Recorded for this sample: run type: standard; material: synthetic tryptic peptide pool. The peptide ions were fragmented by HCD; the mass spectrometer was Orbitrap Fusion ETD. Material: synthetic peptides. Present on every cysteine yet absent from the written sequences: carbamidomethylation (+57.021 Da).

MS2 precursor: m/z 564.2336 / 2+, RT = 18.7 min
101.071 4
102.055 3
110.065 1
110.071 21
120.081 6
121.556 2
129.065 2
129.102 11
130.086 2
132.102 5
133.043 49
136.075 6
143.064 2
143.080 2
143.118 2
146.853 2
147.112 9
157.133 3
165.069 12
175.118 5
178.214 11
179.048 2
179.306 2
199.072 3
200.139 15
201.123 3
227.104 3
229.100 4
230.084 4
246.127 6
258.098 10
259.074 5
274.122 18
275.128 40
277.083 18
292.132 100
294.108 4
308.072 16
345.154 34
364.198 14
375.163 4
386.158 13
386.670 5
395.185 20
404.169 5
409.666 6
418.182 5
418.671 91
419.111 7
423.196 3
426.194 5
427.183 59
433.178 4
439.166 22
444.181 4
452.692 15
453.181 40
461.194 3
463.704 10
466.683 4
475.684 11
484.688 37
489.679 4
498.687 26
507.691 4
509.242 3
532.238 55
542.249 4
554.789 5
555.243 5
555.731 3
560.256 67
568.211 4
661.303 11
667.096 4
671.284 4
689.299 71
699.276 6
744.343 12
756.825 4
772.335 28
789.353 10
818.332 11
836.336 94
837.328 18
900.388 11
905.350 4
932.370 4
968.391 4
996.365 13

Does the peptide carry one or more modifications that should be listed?
Modified: yes (oxidation on M7).

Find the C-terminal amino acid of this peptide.
The residue is leucine or isoleucine (L/I).

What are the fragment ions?
132.102 y1 +L
292.132 y2 +C
439.166 y3 +M(+15.99)
568.211 y4 +E
275.128 b2 +HH
404.169 b3 +E
461.194 b4 +G
560.256 b5 +V
689.299 b6 +E
345.154 b6(2+)
836.336 b7 +M(+15.99)
418.671 b7(2+)
996.365 b8 +C
498.687 b8(2+)
274.122 y2-H2O
375.163 y3-CH4SO
789.353 y7-CH4SO
386.158 b3-H2O
542.249 b5-H2O
671.284 b6-H2O
772.335 b7-CH4SO
818.332 b7-H2O
409.666 b7-H2O(2+)
932.370 b8-CH4SO
489.679 b8-H2O(2+)
661.303 a6
532.238 p-CH4SO(2+)
259.074 int. EM(+15.99)-H2O
277.083 int. EM(+15.99)
308.072 int. M(+15.99)C
423.196 int. HEGV
433.178 int. GVEM(+15.99)
102.055 immonium E
110.071 immonium H
133.043 immonium C(cam)
837.328 b7 13C

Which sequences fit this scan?
HHEGVEM(+15.99)CL [0.99]

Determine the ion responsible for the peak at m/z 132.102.
Identity of m/z 132.102: y1 - the last residue (L), charge 1+.

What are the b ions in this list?
b2, b3, b4, b5, b6, b7 and b8.

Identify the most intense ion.
The ion observed at m/z 292.132 is y2. It represents the last 2 residues (CL), charge 1+.

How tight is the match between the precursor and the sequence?
Referenced to the computed m/z of 564.2341, the error is -0.8 ppm.